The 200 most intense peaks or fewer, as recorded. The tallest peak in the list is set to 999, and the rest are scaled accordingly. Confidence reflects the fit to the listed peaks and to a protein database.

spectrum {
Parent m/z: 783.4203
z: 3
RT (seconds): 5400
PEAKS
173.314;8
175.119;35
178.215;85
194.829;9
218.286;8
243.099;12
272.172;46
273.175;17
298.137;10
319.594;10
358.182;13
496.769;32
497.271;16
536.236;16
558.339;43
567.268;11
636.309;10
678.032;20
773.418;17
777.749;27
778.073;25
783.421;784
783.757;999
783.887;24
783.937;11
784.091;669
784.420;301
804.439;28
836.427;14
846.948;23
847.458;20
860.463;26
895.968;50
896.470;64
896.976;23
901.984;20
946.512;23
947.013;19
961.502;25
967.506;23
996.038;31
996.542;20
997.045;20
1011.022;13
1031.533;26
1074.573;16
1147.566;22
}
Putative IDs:
- SNRVTVFPIGIGDRYDAAQLR | 90%
PTMs: none; Chemical formula: C103H166N32O31; Matched intensity: 86%
Labelled peaks: y1 at 175.12; b3 at 358.18; y8++ at 496.77; y8++ isotope at 497.27; y5 at 558.34; parent-NH3+++ at 777.75; parent+++ at 783.42; parent+++ isotope at 783.76; parent+++ 2nd isotope at 784.09; parent+++ 3rd isotope at 784.42; b7 at 804.44; y7 at 836.43; b16++ at 895.97; b16++ isotope at 896.47; b16++ 2nd isotope at 896.98; y17++ at 946.51; y17++ isotope at 947.01; y18++ at 996.04; y18++ isotope at 996.54; y18++ 2nd isotope at 997.05; y10-NH3 at 1147.57

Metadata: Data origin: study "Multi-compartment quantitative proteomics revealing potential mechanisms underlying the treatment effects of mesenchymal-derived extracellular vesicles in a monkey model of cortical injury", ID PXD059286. This sample is of Macaca mulatta origin. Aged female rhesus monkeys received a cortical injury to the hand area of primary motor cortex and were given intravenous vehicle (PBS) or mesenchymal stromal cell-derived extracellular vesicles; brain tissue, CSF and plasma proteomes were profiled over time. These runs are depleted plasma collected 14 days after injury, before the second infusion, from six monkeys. Recorded for this sample: material: depleted plasma; health: cortical injury of primary motor cortex; time: 14 days after injury (before second infusion). The digestion used trypsin. Fragmentation by HCD; spectra measured on Orbitrap Fusion Lumos.